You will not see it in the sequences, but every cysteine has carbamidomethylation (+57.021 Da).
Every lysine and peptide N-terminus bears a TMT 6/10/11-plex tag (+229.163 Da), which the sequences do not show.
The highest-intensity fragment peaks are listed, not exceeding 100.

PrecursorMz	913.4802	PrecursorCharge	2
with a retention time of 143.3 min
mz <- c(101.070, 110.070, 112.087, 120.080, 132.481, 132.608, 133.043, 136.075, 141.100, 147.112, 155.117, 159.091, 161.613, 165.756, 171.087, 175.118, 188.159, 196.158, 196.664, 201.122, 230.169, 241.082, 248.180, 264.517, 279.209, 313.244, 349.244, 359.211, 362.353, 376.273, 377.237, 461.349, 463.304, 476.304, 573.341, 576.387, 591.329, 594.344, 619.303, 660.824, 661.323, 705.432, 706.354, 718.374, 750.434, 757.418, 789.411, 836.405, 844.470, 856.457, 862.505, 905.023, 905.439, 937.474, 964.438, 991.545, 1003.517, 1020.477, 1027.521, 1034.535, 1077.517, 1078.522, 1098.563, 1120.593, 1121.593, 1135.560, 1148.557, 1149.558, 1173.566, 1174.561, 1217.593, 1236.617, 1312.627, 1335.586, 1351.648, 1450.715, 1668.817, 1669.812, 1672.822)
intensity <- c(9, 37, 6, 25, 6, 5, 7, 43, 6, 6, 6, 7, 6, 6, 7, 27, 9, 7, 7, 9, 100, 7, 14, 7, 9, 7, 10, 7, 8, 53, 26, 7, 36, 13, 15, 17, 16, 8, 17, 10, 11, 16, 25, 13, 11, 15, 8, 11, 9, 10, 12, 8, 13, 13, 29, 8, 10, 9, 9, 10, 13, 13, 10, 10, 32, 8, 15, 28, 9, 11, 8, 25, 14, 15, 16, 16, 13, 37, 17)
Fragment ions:
y_1 +R	175.118
y_7	862.505
y_8 +E	991.545
y_9 +E	1120.593
b_1 +F	377.237
b_2 +V	476.304
b_3 +D	591.329
b_4 +D	706.354
b_6 +EE	964.438
b_7 +L	1077.517
b_8 +A	1148.557
a_1	349.244
imm Q	101.070
imm R-NH3	112.087
imm F	120.080
imm Y	136.075
intact tag	230.169
b_7+i	1078.522
Top hit: FVDDEELAYVIQR
Match probability: 0.99
Elemental formula: C80[13C]4H129N18[15N]O26; Share of listed intensity explained: 34%; Backbone bonds with an ion: 9 of 12; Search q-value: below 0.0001; Protein match: Ubiquinone biosynthesis protein COQ4 homolog, mitochondrial (COQ4, A0ABI7YQB4); Taxon: Felis catus; Residues the ladder does not order: Y9-Q12

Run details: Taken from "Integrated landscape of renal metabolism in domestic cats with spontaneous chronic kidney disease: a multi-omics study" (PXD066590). In terms of species, the sample is from Felis catus. Sample conditions: material: kidney cortex. Protease used: trypsin. Spectrometer: Orbitrap Fusion Lumos.